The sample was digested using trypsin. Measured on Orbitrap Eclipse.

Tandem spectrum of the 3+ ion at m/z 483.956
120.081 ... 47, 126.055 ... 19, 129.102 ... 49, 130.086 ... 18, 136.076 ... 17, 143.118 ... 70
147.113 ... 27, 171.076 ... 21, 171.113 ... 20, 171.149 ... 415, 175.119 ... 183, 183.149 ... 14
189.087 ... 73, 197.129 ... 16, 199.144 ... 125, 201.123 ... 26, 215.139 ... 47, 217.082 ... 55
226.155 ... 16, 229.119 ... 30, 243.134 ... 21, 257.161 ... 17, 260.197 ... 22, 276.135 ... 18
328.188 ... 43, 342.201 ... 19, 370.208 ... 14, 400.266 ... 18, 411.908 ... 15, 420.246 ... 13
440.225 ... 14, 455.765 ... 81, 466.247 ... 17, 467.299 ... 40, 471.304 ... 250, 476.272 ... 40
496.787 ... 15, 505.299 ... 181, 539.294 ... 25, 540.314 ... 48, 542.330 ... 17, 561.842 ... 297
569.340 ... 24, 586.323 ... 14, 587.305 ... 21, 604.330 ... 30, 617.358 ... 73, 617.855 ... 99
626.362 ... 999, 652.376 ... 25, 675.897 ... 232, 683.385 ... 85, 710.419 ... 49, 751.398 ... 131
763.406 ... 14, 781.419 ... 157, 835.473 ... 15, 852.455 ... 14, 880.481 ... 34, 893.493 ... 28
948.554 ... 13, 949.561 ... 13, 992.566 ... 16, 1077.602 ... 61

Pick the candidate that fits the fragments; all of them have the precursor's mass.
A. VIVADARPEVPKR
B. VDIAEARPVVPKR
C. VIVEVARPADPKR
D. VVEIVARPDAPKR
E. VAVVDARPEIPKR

Option D: VVEIVARPDAPKR. Matched b and y ions stand at 5 for A, 7 for B, 9 for C, 12 for D and 4 for E.

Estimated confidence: confident
Identified fragments: y11++ 626.362, a2 171.149, y10++ 561.842, y4 471.304, y12++ 675.897, y1 175.119, y9++ 505.299, b2 199.144, y11-NH3++ 617.855, y6 683.385, y8++ 455.765, y11-H2O++ 617.358, internal VA-CO 143.118, internal EI-CO 215.139, b3 328.188, internal VE 229.119, y8-NH3 893.493, internal VE-CO 201.123, internal EI 243.134, internal VA 171.113, internal VEI 342.201, y3 400.266, y9-NH3 992.566, internal PK 226.155, y9-NH3++ 496.787, internal ARPD 440.225, y7++ 420.246